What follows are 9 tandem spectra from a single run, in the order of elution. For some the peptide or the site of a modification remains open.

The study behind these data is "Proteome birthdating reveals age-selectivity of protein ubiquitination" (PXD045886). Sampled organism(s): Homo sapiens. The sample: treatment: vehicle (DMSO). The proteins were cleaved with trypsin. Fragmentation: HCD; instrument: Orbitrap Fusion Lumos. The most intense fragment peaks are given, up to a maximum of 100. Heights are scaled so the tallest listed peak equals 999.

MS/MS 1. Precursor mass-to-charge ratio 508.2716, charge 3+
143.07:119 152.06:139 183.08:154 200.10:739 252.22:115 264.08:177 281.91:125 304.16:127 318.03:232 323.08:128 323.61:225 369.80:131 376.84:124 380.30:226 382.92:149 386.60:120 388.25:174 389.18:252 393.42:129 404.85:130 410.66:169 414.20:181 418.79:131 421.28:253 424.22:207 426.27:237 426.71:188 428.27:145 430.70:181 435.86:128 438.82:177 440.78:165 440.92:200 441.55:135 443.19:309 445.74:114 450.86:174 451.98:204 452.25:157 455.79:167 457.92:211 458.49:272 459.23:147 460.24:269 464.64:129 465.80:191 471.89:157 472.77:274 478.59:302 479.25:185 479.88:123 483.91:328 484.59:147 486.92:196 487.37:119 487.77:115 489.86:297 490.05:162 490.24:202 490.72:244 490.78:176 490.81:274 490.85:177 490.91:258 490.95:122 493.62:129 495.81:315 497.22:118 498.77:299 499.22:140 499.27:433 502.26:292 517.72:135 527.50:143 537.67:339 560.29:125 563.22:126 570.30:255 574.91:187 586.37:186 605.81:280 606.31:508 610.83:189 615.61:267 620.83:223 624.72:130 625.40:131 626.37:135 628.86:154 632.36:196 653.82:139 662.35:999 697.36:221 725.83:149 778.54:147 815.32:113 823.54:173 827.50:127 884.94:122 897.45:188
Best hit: AQLAK[+114.0429]AEDGHAVAK, probability 0.90
Peak annotations: y12²⁺ = 662.35; b2 = 200.10; precursor-H2O³⁺ = 502.26; y11²⁺ = 605.81; y10²⁺ = 570.30; y7 = 697.36; y9 = 897.45; y4 = 388.25; b2-NH3 = 183.08; y13³⁺ = 484.59; b5 = 626.37

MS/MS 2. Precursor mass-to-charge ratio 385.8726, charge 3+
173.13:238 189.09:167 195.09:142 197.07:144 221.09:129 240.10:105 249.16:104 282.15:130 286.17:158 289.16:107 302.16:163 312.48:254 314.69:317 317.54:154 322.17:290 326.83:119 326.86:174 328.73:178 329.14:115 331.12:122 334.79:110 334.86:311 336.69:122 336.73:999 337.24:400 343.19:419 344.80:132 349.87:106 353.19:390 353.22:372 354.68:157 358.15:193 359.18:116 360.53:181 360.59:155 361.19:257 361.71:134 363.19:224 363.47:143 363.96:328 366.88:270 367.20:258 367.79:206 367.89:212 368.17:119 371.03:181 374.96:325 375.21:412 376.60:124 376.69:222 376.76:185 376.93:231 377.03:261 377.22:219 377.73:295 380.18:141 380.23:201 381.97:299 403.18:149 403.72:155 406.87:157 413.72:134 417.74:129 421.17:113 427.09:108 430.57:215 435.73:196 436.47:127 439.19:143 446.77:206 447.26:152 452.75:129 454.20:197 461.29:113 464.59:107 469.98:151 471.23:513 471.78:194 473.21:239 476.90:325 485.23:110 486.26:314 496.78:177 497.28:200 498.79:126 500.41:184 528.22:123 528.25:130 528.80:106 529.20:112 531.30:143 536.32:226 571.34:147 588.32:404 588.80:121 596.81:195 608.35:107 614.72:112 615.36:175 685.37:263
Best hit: HGYIPGK[+114.0429]NR, probability 0.90
Peak annotations: b4 = 471.23; y5²⁺ = 343.19; y4 = 588.32; y5 = 685.37; b3 = 358.15; y3 = 531.30; b2 = 195.09; y2 = 289.16

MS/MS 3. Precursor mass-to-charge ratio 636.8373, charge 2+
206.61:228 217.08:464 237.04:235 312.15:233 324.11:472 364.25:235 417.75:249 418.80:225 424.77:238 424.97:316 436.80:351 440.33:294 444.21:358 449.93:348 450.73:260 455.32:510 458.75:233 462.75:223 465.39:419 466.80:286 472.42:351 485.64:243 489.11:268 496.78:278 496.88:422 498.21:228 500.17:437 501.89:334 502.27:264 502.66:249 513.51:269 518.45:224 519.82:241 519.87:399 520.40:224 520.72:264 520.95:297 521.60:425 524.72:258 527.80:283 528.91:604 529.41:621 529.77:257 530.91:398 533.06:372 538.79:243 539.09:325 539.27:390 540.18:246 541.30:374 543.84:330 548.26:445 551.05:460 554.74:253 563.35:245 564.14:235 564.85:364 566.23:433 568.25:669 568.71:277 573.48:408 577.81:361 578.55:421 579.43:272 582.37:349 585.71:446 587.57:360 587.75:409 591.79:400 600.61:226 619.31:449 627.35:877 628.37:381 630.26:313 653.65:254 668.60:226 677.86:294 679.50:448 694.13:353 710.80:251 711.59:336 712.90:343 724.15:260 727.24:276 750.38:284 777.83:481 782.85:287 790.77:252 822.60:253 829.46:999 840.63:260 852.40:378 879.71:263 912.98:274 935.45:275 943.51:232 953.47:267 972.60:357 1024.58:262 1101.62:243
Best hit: DTINGLNK[+114.0429]QR, probability 0.90
Peak annotations: y6 = 829.46; b2 = 217.08; b4 = 444.21; b8-NH3 = 953.47; b3-H2O = 312.15; y7 = 943.51

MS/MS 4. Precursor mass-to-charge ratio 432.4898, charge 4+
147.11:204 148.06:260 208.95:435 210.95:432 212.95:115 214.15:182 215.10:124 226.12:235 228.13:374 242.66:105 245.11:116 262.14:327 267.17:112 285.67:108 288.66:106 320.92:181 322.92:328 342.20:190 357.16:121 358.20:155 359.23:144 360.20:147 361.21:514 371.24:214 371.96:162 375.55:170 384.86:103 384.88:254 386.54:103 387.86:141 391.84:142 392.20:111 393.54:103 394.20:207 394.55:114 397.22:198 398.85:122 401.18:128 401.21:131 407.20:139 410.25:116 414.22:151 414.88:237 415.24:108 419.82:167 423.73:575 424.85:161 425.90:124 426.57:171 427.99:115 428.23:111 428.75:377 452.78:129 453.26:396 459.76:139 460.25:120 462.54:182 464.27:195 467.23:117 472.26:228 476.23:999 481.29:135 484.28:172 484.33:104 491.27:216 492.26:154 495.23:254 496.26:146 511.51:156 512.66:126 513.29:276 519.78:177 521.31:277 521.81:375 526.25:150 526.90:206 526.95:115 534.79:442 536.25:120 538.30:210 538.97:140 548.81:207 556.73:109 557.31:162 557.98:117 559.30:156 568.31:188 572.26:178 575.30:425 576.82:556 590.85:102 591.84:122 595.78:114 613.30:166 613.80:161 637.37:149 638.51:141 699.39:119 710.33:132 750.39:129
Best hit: K[+114.0429]LKEDKAPQVDVDK, probability 0.60; or KLK[+114.0429]EDKAPQVDVDK, probability 0.20; or KLKEDK[+114.0429]APQVDVDK, probability 0.20
These differ only in where the modification sits.
Peak annotations (top candidate): y4 = 476.23; b9²⁺ = 576.82; y3 = 361.21; y5 = 575.30; y2 = 262.14; b9³⁺ = 384.88; y9-H2O²⁺ = 491.27; y1 = 147.11; b7²⁺ = 464.27; b8³⁺ = 342.20; b9-NH3²⁺ = 568.31; y11-H2O²⁺ = 613.30; y11-NH3²⁺ = 613.80; y2-NH3 = 245.11; precursor-H2O⁴⁺ = 427.99; y7-NH3²⁺ = 392.20; precursor-NH3⁴⁺ = 428.23; b3²⁺ = 242.66; b3 = 484.33

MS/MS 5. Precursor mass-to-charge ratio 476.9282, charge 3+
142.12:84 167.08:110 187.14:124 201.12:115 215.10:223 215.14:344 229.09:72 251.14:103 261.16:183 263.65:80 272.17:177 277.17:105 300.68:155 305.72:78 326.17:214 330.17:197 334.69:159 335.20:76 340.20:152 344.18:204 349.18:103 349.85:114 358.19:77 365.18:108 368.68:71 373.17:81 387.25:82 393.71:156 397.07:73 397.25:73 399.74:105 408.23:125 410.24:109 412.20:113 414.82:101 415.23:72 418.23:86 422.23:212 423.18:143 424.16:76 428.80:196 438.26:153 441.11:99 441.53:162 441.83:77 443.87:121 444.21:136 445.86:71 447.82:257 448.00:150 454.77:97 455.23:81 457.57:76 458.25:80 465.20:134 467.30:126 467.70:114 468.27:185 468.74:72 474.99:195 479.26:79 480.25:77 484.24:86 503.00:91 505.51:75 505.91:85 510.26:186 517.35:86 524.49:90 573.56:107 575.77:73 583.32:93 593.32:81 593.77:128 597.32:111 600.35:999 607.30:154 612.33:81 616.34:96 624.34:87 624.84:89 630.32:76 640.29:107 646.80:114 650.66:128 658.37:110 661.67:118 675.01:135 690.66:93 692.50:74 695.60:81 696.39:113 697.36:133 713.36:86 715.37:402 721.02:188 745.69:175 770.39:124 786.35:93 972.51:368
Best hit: LTELGTVDPK[+114.0429]NK, probability 0.95
Peak annotations: y4 = 600.35; y5 = 715.37; y8 = 972.51; b2 = 215.14; b3-H2O = 326.17; b3 = 344.18; y2 = 261.16; y4²⁺ = 300.68; y5-H2O = 697.36; a2 = 187.14; b7-H2O = 696.39; b6-H2O = 597.32; y5-H2O²⁺ = 349.18; y4-NH3 = 583.32; GTVD internal = 373.17; DPK[+114.0429] internal = 455.23; y7²⁺ = 458.25; y5²⁺ = 358.19

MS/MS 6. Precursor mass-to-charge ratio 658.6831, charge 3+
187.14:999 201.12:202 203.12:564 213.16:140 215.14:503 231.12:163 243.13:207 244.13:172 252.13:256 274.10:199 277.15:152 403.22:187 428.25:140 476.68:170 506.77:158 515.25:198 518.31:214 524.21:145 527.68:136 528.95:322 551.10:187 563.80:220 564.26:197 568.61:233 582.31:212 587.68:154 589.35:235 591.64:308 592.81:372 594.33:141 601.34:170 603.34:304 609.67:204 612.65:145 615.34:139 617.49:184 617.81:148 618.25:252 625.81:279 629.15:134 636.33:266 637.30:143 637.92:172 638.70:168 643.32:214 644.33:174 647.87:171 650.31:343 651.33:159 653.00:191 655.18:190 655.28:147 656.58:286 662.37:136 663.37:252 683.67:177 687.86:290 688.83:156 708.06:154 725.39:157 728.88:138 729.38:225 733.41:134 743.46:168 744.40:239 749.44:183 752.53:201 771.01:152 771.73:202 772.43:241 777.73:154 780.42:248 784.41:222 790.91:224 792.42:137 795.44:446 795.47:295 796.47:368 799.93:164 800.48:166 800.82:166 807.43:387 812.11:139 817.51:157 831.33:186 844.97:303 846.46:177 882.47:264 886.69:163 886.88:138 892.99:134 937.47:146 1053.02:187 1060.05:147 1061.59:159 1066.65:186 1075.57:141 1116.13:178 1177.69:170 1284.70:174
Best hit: MVQQLGK[+114.0429]AEAAALTETAK, probability 0.80; or MVQQLGKAEAAALTETAK[+114.0429], probability 0.10
These differ only in where the modification sits.
Peak annotations (top candidate): a2 = 203.12; y13²⁺ = 687.86; y14²⁺ = 744.40; b5-H2O = 582.31; y2-NH3 = 201.12; precursor-NH3³⁺ = 653.00; y15-NH3²⁺ = 799.93; b2 = 231.12; y11 = 1075.57; y6 = 662.37; y7 = 733.41

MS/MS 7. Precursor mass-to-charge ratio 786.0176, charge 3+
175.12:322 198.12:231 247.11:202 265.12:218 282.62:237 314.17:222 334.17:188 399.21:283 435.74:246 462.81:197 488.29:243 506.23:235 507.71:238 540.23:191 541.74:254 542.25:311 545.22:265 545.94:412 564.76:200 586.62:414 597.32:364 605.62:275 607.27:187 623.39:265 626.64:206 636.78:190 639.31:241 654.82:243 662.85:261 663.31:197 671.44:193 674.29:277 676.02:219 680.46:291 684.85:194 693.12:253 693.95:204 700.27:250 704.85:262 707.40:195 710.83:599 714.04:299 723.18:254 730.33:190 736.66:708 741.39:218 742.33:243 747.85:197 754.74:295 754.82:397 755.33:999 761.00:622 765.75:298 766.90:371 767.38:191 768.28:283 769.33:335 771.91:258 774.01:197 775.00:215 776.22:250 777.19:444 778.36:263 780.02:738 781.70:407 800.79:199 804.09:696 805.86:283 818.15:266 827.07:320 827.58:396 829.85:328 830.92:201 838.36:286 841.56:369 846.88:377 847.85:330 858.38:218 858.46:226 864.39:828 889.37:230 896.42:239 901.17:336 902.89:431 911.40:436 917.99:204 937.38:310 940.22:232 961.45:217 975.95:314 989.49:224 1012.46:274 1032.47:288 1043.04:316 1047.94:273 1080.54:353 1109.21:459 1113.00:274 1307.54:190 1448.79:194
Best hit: EYK[+114.0429]EAIHDMNFSNEDMIR, probability 0.90
Peak annotations: y7 = 864.39; precursor-H2O³⁺ = 780.02; y15²⁺ = 911.40; b14-H2O²⁺ = 902.89; y12²⁺ = 754.82; y14²⁺ = 846.88; y1 = 175.12; y16²⁺ = 1032.47; b13-H2O²⁺ = 838.36; y8²⁺ = 506.23; a2 = 265.12; y5 = 663.31; b9-H2O²⁺ = 607.27

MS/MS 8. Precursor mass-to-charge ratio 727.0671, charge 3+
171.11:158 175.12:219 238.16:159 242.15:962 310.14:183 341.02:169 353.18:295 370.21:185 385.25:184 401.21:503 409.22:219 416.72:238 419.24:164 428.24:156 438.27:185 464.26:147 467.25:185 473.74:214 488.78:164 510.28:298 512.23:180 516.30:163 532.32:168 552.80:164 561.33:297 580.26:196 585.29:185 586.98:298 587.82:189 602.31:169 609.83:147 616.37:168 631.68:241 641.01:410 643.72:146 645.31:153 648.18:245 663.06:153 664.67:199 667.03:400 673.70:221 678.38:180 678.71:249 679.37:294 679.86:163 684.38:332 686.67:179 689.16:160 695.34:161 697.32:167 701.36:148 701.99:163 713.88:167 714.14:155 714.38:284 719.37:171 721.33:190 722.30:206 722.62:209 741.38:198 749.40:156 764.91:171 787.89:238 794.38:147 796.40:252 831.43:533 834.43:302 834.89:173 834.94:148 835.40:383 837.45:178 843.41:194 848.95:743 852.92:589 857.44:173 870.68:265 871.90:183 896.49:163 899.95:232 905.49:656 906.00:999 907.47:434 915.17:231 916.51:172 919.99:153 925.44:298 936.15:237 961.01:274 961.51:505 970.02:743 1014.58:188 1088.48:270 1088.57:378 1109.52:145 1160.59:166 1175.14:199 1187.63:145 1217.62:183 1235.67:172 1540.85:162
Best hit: GAIQLGITHTVGSLSTK[+114.0429]PER, probability 0.90
Peak annotations: y16²⁺ isotope = 906.00; b3 = 242.15; y15²⁺ = 848.95; y16²⁺ = 905.49; y6 = 831.43; y17-NH3²⁺ isotope = 961.51; y3 = 401.21; y9 = 1088.57; y18³⁺ = 684.38; b4-NH3 = 353.18; y17-NH3²⁺ = 961.01; y1 = 175.12; GITH internal = 409.22; b4 = 370.21; LGIT internal = 385.25; b13 = 1235.67; y16-H2O²⁺ = 896.49; y10 = 1187.63

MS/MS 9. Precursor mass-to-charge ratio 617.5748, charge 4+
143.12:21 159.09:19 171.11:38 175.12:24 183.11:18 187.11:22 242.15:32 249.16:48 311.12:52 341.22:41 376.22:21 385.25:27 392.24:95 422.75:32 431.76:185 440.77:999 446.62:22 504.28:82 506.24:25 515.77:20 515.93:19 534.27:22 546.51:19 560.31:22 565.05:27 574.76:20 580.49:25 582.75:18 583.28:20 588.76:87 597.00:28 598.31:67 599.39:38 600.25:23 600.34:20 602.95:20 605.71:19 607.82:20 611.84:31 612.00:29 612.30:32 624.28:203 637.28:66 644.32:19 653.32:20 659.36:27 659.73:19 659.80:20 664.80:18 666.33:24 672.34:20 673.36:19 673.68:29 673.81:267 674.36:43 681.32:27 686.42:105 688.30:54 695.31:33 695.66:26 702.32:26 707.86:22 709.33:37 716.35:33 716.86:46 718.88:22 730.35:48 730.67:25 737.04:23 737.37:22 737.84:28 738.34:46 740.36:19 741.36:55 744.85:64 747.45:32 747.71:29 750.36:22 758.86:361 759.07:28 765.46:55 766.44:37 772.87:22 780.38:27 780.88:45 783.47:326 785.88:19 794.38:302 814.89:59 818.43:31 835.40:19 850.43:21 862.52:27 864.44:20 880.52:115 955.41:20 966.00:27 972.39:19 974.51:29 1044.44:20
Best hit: M[+15.9949]HK[+114.0429]EEHEVAVLGPPPSTILPR, probability 0.90
Peak annotations: y8²⁺ = 440.77; y7 = 783.47; b13²⁺ = 794.38; y8-H2O²⁺ = 431.76; y8 = 880.52; y6 = 686.42; y7²⁺ = 392.24; y7-H2O = 765.46; AVLG internal = 341.22; VA internal = 171.11; y5 = 599.39; y8-H2O = 862.52; y3 = 385.25; y1 = 175.12; VA-CO internal = 143.12